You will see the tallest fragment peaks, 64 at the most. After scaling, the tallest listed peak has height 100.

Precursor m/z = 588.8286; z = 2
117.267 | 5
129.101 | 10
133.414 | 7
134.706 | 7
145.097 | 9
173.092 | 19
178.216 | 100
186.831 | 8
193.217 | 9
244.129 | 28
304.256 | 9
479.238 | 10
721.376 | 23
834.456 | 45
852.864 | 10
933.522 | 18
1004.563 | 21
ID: KDVLTAHPAAPG - likely
Peak identities: 173.092 y2+, 244.129 b2+, 721.376 y8+, 834.456 y9+, 933.522 b9+, 1004.563 b10+

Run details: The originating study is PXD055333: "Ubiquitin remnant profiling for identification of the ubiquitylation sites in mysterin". Sample organism: Homo sapiens. Conditions of this sample: strain: HEK293T; material: cells; genotype: mysterin RING finger and RZ finger mutant (H4014N/H4509A) overexpression; extract: K-ε-GG ubiquitin remnant peptide enrichment. The peptides come from proteins digested with trypsin. Acquisition: HCD on Orbitrap Fusion Lumos.